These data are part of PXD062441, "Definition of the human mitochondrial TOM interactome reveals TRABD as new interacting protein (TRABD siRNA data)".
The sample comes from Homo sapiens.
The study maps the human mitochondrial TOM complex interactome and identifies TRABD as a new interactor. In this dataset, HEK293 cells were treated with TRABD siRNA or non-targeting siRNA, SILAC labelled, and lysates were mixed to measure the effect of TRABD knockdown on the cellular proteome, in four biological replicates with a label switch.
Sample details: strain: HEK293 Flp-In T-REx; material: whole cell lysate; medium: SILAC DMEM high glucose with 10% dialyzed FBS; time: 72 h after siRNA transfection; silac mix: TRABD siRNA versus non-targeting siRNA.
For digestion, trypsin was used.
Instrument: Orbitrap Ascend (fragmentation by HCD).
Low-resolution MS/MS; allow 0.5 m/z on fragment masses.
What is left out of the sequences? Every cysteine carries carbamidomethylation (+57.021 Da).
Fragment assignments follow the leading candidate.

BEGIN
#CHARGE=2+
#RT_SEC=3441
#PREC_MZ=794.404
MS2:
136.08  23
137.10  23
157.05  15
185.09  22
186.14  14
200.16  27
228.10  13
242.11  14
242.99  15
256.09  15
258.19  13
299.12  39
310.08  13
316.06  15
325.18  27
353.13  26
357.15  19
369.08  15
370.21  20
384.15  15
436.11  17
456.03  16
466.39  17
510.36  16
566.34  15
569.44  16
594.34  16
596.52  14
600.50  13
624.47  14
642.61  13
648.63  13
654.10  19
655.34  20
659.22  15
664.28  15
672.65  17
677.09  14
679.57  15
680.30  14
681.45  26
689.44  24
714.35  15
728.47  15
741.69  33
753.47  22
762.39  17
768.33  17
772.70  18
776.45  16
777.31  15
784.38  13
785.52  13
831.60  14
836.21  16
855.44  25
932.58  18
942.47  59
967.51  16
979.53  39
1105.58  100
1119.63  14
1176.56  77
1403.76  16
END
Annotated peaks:
1105.58 y9
1176.56 y10
942.47 y8
299.12 b3
855.44 y7
136.08 Imm-Y
185.09 y1 or b2
655.34 y5
768.33 y6
1403.76 y12 or b13
157.05 a2
Rank 1: ALNLAYSSIYGSYR(+10) (high, 99%)
PTMs: a heavy SILAC label on R14; Elemental formula: C66[13C]6H108N14[15N]4O22; Theoretical neutral mass: 1586.7968 Da; Share of listed intensity explained: 31%; Bonds covered: 7 of 13; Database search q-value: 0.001; From protein: Cytoplasmic FMR1-interacting protein 1 (CYFIP1, Q7L576); Location: 893-906; Observed mass: 1586.793 Da